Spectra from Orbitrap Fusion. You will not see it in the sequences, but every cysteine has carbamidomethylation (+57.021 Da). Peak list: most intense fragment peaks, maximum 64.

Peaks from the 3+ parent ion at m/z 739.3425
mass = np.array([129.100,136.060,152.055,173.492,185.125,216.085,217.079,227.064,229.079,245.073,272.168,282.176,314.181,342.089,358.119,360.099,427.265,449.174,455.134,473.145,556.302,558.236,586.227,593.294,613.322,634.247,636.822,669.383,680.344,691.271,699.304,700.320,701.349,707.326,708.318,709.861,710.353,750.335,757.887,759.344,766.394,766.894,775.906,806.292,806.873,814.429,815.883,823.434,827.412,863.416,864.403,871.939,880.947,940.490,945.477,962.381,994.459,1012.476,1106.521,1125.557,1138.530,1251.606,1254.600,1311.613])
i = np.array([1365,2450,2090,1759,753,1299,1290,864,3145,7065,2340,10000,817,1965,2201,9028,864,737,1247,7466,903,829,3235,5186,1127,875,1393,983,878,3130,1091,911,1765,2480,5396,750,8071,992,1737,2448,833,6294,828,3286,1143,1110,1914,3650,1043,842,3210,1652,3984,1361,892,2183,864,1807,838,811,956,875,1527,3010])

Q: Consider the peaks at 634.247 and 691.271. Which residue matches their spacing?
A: The distance between the peaks is 57.024, which fits the residue mass of glycine (G), 57.021.

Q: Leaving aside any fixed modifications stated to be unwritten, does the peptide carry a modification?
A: Yes, specifically acetylation on the N-terminus, a heavy SILAC label on R8, phosphorylation on S17 and a heavy SILAC label on R19.

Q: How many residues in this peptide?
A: 19 residues in total.

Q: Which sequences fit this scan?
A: (+42.01)-ADEDLIFR(+10.01)LEGVDGGQS(+79.97)PR(+10.01) [high]

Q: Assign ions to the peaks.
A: y1 185.125, y2 282.176, y3 449.174, y5 634.247, y6 691.271, y7 806.292, y9 962.381, y13++ 759.344, y14++ 815.883, y17++ 994.459, b2 229.079, b3 358.119, b4 473.145, b5 586.227, b6 699.304, b8 1012.476, b9 1125.557, b10 1254.600, b11 1311.613, y3-H2O++ 216.085, y6-H3PO4 593.294, y7-H3PO4 708.318, y9-H3PO4 864.403, y11-H3PO4 1106.521, y12-H3PO4++ 636.822, y13-H3PO4++ 710.353, y13-H2O++ 750.335, y14-H3PO4++ 766.894, y14-H2O++ 806.873, y15-H3PO4++ 823.434, y15-H2O++ 863.416, y16-H3PO4++ 880.947, y17-H3PO4++ 945.477, b4-H2O 455.134, a5 558.236, int DE-CO 217.079, int DE-H2O 227.064, int DE 245.073, int FR(+10.01) 314.181, int DED-H2O 342.089, int DED 360.099, int IFR(+10.01) 427.265, int FR(+10.01)LE 556.302, b6 13C 700.320

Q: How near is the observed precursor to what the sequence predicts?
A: Error in ppm: -0.2 (calculated m/z 739.3427).

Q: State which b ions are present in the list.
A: b2, b3, b4, b5, b6, b8, b9, b10 and b11.